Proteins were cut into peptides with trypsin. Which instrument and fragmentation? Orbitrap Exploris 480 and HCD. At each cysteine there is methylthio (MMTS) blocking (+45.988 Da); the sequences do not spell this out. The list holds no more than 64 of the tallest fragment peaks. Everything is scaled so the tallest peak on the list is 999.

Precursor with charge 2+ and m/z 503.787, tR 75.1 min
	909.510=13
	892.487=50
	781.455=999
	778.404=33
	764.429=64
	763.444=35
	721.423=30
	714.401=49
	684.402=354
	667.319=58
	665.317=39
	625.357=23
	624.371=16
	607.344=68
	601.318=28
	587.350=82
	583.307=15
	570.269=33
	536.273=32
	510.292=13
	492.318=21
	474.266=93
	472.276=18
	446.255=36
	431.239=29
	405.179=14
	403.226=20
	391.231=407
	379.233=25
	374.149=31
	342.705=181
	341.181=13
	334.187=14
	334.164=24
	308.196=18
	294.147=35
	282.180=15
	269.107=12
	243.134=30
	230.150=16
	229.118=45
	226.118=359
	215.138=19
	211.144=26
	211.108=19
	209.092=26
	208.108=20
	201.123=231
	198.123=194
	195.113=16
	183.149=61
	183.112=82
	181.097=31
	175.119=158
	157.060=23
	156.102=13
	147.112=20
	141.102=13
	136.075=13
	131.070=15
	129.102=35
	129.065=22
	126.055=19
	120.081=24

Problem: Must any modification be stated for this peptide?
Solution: Modifications to report: none.

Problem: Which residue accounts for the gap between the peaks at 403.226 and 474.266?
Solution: The match is alanine (A): gap 71.040, residue mass 71.037.

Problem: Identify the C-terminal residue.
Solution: It is arginine (R).

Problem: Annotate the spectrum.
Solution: y_1 +R (175.119), y_3 +LD (403.226), y_4 +A (474.266), y_5 +I (587.350), y_6 +P (684.402), y_6(2+) (342.705), y_7 +P (781.455), y_7(2+) (391.231), y_8 +Q (909.510), b_2 +PQ (226.118), y_7-H2O (763.444), y_7-NH3 (764.429), y_8-NH3 (892.487), y_8-H2O(2+) (446.255), b_2-H2O (208.108), b_2-NH3 (209.092), a_2 (198.123), internal PI-CO (183.149), internal PP (195.113), internal LD-CO (201.123), internal PI (211.144), internal LD (229.118), internal PIA (282.180), internal PPI (308.196), internal PPIA (379.233), internal PPIAL (492.318), internal PIALD (510.292), internal PPIALD (607.344)

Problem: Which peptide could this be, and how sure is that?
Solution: {"PQPPIALDR": "confident"}

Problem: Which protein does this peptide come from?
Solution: Mechanosensitive ion channel MscS domain-containing protein (AXG93_1774s1370, A0A176W1U8), residues 379 to 387.

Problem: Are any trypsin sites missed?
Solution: None.

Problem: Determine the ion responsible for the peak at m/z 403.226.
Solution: The peak at m/z 403.226 is assigned to y_3, which represents the last 3 residues (LDR), charge 1+.